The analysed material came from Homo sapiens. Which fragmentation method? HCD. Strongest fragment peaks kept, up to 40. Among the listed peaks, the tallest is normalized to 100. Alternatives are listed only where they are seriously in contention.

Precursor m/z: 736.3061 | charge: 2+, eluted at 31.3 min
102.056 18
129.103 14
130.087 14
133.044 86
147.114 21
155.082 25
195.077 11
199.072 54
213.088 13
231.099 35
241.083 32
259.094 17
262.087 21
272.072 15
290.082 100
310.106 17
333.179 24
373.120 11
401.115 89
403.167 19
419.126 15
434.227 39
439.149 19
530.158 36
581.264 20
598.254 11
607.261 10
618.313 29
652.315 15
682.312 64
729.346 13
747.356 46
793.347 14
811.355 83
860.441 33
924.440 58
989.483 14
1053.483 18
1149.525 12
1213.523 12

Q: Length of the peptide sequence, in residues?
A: Its length is 12 residues.

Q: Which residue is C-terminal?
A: Lysine, written K.

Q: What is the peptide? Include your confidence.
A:
1. EEC(+57.02)ELETM(+15.99)TGEK	99%

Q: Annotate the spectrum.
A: 102.056 (a1); 129.103 (y1-H2O); 130.087 (y1-NH3); 133.044 (imm. C(cam)); 147.114 (y1); 231.099 (a2); 241.083 (b2-H2O); 259.094 (b2); 262.087 (internal EC(+57.02)-CO); 272.072 (internal EC(+57.02)-H2O); 290.082 (internal EC(+57.02)); 333.179 (y3); 401.115 (b3-H2O); 403.167 (internal C(+57.02)EL); 419.126 (b3); 434.227 (y4); 530.158 (b4-H2O); 581.264 (y5); 598.254 (y10-H2O++); 607.261 (y10++); 618.313 (y6-CH4SO); 682.312 (y6); 747.356 (y7-CH4SO); 793.347 (y7-H2O); 811.355 (y7); 860.441 (y8-CH4SO); 924.440 (y8); 989.483 (y9-CH4SO); 1053.483 (y9); 1213.523 (y10)

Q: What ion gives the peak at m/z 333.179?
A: m/z 333.179 represents y3, namely the last 3 residues (GEK), charge 1+.